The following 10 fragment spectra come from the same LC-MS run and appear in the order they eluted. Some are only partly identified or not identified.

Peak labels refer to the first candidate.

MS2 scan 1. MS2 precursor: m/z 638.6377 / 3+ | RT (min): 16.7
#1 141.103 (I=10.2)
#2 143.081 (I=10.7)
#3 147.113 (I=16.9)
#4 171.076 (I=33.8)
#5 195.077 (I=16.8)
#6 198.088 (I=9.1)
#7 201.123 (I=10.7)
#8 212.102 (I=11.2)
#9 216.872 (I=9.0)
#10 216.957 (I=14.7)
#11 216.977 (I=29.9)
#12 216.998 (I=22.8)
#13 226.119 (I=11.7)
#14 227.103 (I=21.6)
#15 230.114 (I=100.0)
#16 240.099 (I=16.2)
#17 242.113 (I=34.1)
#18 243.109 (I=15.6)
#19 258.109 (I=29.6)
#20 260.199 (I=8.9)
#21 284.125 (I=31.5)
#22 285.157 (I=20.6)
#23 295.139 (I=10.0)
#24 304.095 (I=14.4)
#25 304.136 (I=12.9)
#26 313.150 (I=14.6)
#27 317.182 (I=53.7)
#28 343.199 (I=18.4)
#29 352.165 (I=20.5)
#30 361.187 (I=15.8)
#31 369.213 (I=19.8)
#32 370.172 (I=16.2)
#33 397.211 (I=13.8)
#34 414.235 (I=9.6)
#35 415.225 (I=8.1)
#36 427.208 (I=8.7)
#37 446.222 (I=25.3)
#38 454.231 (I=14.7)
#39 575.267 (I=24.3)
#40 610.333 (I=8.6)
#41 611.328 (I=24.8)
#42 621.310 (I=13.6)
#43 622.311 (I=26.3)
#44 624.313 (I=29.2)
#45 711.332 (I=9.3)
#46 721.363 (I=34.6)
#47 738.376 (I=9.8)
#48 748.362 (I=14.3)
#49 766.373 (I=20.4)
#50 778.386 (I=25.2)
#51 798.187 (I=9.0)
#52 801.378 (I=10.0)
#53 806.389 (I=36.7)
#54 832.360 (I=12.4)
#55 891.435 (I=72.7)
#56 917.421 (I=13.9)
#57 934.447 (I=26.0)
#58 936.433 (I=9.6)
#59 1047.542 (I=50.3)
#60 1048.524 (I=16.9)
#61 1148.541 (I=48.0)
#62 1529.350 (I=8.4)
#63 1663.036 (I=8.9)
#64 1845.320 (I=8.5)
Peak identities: 891.435 -> y9+, 317.182 -> y3+, 1148.541 -> y12+, 721.363 -> y7+, 242.113 -> b3+, 284.125 -> int(GPE), 258.109 -> int(P(ox)GS), 624.313 -> y6+, 622.311 -> y13-H2O++, 446.222 -> y9++, 778.386 -> y8+, 285.157 -> a4+, 352.165 -> b5-H2O+, 766.373 -> b9+, 147.113 -> y1+, 240.099 -> int(P(ox)GS-H2O), 370.172 -> b5+, 361.187 -> y7++, 313.150 -> b4+, 748.362 -> b9-H2O+, 397.211 -> int(PEGL), 226.119 -> int(GPA), 295.139 -> b4-H2O+, 801.378 -> y17++, 738.376 -> a9+, 936.433 -> b11+
Best match: SGPAGPEGLP(ox)GSP(ox)GPP(ox)GHP(ox)GK
Assignment confidence: moderate

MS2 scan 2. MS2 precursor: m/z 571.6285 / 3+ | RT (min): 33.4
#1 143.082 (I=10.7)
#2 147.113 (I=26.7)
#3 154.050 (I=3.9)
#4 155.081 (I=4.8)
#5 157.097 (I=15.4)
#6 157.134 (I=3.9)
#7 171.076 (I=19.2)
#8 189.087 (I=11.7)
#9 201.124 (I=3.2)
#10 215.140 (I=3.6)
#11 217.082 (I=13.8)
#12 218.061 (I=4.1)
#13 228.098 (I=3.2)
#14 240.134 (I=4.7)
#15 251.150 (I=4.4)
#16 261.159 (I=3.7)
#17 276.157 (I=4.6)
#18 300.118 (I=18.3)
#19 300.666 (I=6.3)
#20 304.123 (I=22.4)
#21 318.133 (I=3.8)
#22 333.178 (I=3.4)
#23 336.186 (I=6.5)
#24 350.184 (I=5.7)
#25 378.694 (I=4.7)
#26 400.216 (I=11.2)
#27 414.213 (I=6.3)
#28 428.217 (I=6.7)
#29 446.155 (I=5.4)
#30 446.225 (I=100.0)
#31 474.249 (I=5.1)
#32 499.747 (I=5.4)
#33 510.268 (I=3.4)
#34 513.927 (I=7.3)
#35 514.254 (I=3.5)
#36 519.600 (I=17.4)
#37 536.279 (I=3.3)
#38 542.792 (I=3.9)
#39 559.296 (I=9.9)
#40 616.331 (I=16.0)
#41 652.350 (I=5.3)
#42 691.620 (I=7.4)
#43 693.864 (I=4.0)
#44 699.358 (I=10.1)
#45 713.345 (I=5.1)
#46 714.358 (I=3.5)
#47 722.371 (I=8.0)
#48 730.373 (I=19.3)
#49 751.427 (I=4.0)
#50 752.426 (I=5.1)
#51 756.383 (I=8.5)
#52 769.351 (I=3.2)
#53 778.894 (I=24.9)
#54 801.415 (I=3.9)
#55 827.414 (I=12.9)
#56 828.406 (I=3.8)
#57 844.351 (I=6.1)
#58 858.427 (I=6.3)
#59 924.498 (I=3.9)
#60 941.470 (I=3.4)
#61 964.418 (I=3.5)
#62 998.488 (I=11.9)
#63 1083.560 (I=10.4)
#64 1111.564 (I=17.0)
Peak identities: 446.225 -> y4+, 147.113 -> y1+, 778.894 -> y16++, 730.373 -> y7+, 171.076 -> int(P(ox)G), 300.118 -> int(P(ox)GE), 519.600 -> y16+++, 616.331 -> y6+, 157.097 -> b2+, 143.082 -> int(P(ox)G-CO), 1083.560 -> y12+, 722.371 -> y15++, 428.217 -> y4-H2O+, 858.427 -> y9+, 474.249 -> int(P(ox)GFR), 713.345 -> y7-NH3+, 155.081 -> int(GP), 276.157 -> y2+, 693.864 -> y14++, 801.415 -> y8+, 333.178 -> y3+
Best match: GVP(ox)GFRGPAGANGLP(ox)GEK
Assignment confidence: strong
Molecular formula: C74H117N23O24

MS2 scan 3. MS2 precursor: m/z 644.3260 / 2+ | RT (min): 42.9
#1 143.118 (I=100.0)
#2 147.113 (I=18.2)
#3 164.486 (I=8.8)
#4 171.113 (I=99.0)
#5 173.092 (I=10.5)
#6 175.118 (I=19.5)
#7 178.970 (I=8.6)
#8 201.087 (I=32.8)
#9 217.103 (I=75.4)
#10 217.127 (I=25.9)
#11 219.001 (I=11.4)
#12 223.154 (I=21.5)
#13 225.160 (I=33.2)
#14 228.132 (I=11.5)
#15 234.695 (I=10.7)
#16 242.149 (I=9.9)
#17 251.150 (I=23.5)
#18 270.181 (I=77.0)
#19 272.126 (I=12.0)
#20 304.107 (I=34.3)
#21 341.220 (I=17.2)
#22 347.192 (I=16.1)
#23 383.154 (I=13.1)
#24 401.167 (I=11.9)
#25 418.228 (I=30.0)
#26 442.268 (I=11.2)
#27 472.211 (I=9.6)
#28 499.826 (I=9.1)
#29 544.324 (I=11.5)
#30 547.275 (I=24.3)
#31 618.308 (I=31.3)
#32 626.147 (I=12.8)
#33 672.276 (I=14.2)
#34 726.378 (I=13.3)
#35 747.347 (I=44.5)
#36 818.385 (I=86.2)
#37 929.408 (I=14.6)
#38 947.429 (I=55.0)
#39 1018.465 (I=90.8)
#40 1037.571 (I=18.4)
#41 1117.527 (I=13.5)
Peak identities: 143.118 -> a2+, 171.113 -> b2+, 1018.465 -> y10+, 818.385 -> y8+, 270.181 -> b3+, 947.429 -> y9+, 747.347 -> y7+, 201.087 -> int(AE), 618.308 -> y6+, 418.228 -> y4+, 547.275 -> y5+, 147.113 -> y1+, 341.220 -> b4+, 347.192 -> y3+, 929.408 -> y9-H2O+, 1117.527 -> y11+, 401.167 -> int(AEAE), 173.092 -> int(AE-CO)
Best match: GLVAEAEAEAAEK
Assignment confidence: very strong
Molecular formula: C54H90N14O22

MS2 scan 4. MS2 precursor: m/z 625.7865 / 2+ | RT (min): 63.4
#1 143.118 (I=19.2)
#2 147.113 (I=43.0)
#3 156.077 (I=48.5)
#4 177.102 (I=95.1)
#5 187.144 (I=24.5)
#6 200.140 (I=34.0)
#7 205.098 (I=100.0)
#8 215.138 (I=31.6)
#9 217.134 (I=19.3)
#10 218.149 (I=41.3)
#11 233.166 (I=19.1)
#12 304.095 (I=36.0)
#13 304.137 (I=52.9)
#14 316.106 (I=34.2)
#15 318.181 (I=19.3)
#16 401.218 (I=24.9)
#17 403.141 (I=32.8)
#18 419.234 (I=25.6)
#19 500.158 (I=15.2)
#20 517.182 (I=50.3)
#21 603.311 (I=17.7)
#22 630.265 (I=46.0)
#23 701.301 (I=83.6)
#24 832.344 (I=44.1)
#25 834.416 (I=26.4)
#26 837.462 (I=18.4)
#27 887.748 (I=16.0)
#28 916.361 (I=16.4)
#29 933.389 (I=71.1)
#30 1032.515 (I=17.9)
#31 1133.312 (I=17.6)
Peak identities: 205.098 -> b2+, 177.102 -> a2+, 701.301 -> y6+, 933.389 -> y8+, 517.182 -> y4+, 156.077 -> y1+, 630.265 -> y5+, 832.344 -> y7+, 316.106 -> y2+, 403.141 -> y3+, 215.138 -> int(IT), 419.234 -> b4+, 401.218 -> b4-H2O+, 187.144 -> int(IT-CO), 318.181 -> b3+, 916.361 -> y8-NH3+, 500.158 -> y4-NH3+
Best match: GFITMALNSC(cam)H
Assignment confidence: very strong
Molecular formula: C53H83N15O16S2

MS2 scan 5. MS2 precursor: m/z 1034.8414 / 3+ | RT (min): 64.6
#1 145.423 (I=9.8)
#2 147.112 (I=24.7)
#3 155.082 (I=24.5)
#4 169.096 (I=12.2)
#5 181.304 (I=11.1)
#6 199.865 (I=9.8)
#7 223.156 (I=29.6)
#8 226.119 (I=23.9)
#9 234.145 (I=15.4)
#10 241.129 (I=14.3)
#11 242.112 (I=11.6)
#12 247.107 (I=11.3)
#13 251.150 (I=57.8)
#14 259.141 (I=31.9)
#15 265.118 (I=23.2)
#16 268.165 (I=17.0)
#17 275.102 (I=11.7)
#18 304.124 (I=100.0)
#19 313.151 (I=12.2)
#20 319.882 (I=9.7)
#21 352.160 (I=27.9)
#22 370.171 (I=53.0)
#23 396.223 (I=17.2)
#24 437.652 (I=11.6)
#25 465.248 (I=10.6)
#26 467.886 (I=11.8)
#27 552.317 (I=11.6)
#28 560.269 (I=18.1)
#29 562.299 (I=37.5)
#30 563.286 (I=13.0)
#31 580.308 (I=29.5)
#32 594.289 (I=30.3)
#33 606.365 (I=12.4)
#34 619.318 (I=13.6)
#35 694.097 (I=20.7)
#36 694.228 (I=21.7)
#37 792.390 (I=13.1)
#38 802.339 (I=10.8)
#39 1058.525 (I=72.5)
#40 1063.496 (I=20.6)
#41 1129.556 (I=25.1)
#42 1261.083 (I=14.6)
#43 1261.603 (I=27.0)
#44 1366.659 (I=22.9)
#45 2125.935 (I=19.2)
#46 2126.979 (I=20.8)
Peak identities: 370.171 -> b4+, 562.299 -> b6-H2O+, 580.308 -> b6+, 352.160 -> b4-H2O+, 147.112 -> y1+, 155.082 -> b2+, 1063.496 -> y19++, 396.223 -> int(PAVQ), 268.165 -> int(PAV), 234.145 -> y2+, 563.286 -> b6-NH3+, 313.151 -> int(PSQ), 242.112 -> b3+
Best match: GPSQPLPAVQPSGPINMEETRPEGSYFSK selected as M+2
Assignment confidence: strong
Molecular formula: C136H210N36O45S

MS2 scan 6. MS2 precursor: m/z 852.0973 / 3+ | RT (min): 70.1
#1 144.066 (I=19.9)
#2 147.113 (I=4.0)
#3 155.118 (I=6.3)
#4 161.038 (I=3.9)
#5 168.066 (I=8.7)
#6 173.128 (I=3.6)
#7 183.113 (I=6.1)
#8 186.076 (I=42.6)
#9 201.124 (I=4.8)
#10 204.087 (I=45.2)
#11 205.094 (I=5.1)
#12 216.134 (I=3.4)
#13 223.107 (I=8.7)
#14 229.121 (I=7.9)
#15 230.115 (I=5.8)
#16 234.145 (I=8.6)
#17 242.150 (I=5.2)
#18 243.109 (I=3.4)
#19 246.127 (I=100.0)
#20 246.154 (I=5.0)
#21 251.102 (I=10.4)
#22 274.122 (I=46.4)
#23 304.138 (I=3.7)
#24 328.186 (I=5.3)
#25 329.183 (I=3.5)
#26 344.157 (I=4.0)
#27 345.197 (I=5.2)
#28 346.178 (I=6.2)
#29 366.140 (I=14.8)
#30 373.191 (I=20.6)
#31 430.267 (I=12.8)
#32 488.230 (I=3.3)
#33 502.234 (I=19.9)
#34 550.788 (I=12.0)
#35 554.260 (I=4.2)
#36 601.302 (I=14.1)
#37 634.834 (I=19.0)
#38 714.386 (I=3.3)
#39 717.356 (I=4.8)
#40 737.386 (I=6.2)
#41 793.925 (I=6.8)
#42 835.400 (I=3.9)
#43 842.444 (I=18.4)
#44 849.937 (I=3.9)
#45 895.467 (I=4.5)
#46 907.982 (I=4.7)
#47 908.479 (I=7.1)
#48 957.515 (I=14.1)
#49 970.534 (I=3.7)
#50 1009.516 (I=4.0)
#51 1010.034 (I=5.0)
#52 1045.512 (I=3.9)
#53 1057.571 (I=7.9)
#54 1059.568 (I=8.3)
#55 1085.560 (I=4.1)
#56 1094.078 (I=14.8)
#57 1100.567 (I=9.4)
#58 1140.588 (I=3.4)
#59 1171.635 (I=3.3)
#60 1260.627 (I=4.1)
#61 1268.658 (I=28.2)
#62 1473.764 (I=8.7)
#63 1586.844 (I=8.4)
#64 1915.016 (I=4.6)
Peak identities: 1268.658 -> y12+, 634.834 -> y12++, 550.788 -> y10++, 1100.567 -> y10+, 229.121 -> y4-NH3++, 230.115 -> b2+, 717.356 -> y6+, 147.113 -> y1+, 849.937 -> y16++, 329.183 -> b3+
Best match: TQVAFC(cam)FSETIPAPTGKNEAQQK selected as M+2
Assignment confidence: moderate

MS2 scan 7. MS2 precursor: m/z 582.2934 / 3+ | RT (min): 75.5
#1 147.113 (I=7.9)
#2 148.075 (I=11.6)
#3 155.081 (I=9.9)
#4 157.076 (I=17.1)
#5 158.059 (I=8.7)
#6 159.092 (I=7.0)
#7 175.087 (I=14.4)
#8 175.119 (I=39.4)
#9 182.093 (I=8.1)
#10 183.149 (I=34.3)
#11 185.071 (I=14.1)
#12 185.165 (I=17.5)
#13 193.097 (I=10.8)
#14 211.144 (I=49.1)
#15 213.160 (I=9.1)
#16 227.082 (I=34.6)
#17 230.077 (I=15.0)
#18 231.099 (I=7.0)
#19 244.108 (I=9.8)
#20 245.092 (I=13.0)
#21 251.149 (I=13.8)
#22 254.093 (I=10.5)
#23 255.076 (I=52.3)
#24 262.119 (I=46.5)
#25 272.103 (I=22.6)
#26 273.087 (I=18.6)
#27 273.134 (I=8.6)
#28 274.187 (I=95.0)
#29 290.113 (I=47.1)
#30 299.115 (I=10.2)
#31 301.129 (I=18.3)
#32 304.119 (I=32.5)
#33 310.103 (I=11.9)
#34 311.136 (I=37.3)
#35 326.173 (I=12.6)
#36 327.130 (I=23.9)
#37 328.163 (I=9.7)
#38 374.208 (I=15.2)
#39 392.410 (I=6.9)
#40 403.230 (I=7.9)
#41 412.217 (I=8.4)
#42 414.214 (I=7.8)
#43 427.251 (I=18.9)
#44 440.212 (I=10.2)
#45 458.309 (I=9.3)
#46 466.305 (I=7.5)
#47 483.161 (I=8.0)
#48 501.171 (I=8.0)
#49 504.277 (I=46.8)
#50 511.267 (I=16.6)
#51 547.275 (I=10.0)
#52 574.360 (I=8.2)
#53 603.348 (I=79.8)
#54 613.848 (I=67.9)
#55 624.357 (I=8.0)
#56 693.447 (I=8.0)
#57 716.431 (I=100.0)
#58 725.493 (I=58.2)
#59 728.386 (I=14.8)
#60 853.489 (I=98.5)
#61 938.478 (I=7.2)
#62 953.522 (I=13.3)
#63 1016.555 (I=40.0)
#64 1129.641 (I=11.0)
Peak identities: 716.431 -> y6+, 853.489 -> y7+, 274.187 -> y2+, 603.348 -> y5+, 613.848 -> y10++, 211.144 -> int(PL), 290.113 -> b2+, 504.277 -> y4+, 262.119 -> a2+, 1016.555 -> y8+, 175.119 -> y1+, 183.149 -> int(PL-CO), 327.130 -> int(NDP), 272.103 -> b2-H2O+, 427.251 -> y7++, 301.129 -> int(YH), 185.165 -> int(LV-CO), 511.267 -> int(PLYH), 374.208 -> int(PLY), 230.077 -> int(ND), 728.386 -> y12++, 251.149 -> int(HL), 326.173 -> int(DPL), 1129.641 -> y9+, 440.212 -> int(NDPL), 213.160 -> int(LV), 273.134 -> int(YH-CO), 501.171 -> b4-H2O+, 403.230 -> y3+, 414.214 -> int(LYH), 231.099 -> int(TE), 159.092 -> imm. W
Best match: SW(ox)NDPLYHLVTEVR
Assignment confidence: moderate

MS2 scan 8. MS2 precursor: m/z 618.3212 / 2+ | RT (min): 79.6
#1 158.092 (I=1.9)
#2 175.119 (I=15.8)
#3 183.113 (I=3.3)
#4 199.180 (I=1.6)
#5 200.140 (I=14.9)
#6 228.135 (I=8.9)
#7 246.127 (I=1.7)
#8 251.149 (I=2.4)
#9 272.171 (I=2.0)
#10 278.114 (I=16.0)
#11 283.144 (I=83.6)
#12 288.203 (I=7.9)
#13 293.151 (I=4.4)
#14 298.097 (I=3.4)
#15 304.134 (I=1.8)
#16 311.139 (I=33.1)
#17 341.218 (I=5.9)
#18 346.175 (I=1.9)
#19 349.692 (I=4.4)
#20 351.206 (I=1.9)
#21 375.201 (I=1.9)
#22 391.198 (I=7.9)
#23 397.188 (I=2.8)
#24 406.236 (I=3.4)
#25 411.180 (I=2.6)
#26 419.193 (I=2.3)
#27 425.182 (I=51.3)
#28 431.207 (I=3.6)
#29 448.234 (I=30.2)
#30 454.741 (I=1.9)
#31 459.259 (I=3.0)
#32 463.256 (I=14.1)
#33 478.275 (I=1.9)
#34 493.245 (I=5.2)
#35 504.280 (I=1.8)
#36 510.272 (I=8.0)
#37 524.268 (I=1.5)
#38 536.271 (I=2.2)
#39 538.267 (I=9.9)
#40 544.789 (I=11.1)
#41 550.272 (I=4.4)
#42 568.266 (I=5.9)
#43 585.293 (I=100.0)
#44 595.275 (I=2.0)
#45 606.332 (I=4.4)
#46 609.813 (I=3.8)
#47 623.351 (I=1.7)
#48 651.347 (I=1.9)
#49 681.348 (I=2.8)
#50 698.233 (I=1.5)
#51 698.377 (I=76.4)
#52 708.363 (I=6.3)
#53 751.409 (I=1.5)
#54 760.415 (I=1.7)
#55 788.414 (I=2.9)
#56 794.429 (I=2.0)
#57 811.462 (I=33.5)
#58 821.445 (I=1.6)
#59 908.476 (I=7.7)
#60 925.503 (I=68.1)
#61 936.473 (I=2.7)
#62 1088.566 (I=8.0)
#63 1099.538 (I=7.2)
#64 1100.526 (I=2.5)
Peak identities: 585.293 -> y4+, 283.144 -> a2+, 698.377 -> y5+, 925.503 -> y7+, 425.182 -> b3+, 811.462 -> y6+, 311.139 -> b2+, 448.234 -> y3+, 278.114 -> int(YN), 175.119 -> y1+, 200.140 -> int(NL-CO), 463.256 -> y7++, 544.789 -> y8++, 538.267 -> b4+, 228.135 -> int(NL), 1088.566 -> y8+, 510.272 -> a4+, 391.198 -> int(YNL), 288.203 -> y2+, 908.476 -> y7-NH3+, 568.266 -> y4-NH3+, 341.218 -> int(NLL), 293.151 -> y4++, 349.692 -> y5++, 609.813 -> precursor-NH3++, 431.207 -> y3-NH3+, 406.236 -> y6++, 298.097 -> int(HC(cam)), 788.414 -> b6+, 681.348 -> y5-NH3+, 397.188 -> a3+, 411.180 -> int(LHC(cam)), 251.149 -> int(LH), 536.271 -> y8-NH3++, 794.429 -> y6-NH3+, 158.092 -> y1-NH3+, 651.347 -> b5+, 478.275 -> int(NLLH), 454.741 -> y7-NH3++, 504.280 -> int(YNLL), 760.415 -> a6+, 524.268 -> int(LLHC(cam))
Best match: FYNLLHC(cam)LR
Assignment confidence: very strong
Molecular formula: C57H86N16O13S

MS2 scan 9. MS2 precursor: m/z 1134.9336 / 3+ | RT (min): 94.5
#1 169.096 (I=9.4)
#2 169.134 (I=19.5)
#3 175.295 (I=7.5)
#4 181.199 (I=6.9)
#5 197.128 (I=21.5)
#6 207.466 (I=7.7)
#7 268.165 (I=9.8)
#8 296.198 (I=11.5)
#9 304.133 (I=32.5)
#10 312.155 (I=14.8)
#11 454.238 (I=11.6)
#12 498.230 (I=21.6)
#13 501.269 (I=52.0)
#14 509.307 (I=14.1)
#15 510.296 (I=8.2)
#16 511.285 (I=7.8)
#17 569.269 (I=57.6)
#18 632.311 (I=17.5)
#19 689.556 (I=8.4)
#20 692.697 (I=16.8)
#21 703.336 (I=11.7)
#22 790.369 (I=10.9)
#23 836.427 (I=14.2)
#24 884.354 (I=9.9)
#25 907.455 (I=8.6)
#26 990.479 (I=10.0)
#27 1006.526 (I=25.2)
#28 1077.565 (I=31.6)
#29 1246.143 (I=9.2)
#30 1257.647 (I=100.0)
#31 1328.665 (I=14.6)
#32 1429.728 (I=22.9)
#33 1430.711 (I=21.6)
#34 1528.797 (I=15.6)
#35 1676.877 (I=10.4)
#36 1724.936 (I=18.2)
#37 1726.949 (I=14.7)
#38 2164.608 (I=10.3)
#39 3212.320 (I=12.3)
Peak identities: 1257.647 -> y12+, 569.269 -> b5+, 501.269 -> y4+, 1077.565 -> b11+, 1006.526 -> b10+, 1429.728 -> y14+, 498.230 -> b4+, 197.128 -> int(PV), 169.134 -> int(PV-CO), 1724.936 -> y17+, 632.311 -> y5+, 1528.797 -> y15+, 312.155 -> b3+, 1328.665 -> y13+, 836.427 -> b8+, 509.307 -> int(PAVAVA), 703.336 -> y6+, 790.369 -> y7+, 1676.877 -> b17+, 990.479 -> y9+, 268.165 -> int(PAV), 169.096 -> int(AP), 907.455 -> b9+
Best match: DPVWAPAVAVAPTSVQSPVVTAPVATVSAMPQEK selected as M+2
Assignment confidence: very strong
Molecular formula: C153H246N38O47S

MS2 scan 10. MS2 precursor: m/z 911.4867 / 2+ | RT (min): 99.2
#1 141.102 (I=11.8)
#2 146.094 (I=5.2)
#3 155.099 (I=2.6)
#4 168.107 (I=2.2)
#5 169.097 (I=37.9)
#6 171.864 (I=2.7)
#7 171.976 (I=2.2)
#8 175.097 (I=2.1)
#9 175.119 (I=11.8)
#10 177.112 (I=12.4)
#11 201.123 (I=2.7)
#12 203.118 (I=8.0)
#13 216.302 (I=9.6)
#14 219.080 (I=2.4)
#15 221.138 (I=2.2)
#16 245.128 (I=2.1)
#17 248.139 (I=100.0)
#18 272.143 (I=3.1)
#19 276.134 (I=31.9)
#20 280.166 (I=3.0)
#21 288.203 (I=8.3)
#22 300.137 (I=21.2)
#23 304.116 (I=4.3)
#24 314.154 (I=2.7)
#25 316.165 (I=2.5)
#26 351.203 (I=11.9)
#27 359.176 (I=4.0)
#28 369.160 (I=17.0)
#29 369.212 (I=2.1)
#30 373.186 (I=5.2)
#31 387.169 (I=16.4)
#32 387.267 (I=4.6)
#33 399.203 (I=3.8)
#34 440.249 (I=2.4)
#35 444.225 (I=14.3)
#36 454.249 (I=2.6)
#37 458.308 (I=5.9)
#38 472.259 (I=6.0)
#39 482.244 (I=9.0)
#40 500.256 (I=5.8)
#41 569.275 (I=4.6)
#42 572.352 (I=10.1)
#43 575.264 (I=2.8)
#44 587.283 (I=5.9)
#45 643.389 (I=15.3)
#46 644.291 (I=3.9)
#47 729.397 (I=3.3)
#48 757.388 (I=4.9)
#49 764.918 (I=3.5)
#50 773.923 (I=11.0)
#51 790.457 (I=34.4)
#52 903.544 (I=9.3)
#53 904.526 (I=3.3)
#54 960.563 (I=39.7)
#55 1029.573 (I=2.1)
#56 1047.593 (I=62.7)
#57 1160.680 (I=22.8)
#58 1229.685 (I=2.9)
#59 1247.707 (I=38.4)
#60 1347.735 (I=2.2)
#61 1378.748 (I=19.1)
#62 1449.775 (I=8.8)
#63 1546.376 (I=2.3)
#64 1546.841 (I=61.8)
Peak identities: 248.139 -> a2+, 1047.593 -> y10+, 1546.841 -> y15+, 960.563 -> y9+, 1247.707 -> y12+, 169.097 -> int(PA), 790.457 -> y7+, 276.134 -> b2+, 1160.680 -> y11+, 300.137 -> int(PAM), 1378.748 -> y13+, 387.169 -> int(PAMS), 643.389 -> y6+, 444.225 -> b4+, 175.119 -> y1+, 141.102 -> int(PA-CO), 773.923 -> y15++, 572.352 -> y5+, 903.544 -> y8+, 1449.775 -> y14+, 288.203 -> y2+, 458.308 -> y4+, 587.283 -> int(PAMSLS), 500.256 -> int(PAMSL), 373.186 -> b3+, 387.267 -> y3+, 644.291 -> b6-H2O+, 764.918 -> y15-H2O++, 575.264 -> b5+, 201.123 -> int(SL), 316.165 -> int(FPA), 219.080 -> int(MS), 245.128 -> int(FP)
Best match: (cam)-AFPAMSLSGLFANAVLR
Assignment confidence: moderate

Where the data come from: The sample was prepared from Bos taurus. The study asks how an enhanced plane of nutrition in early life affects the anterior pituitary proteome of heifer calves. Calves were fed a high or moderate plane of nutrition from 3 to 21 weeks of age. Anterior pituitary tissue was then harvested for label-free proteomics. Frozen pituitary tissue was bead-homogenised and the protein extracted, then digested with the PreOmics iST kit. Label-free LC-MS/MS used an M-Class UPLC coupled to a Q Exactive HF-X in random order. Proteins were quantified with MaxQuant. Experimental condition: material: anterior pituitary; time: 21 weeks of age. The peptides come from proteins digested with trypsin. The fragments were produced by HCD.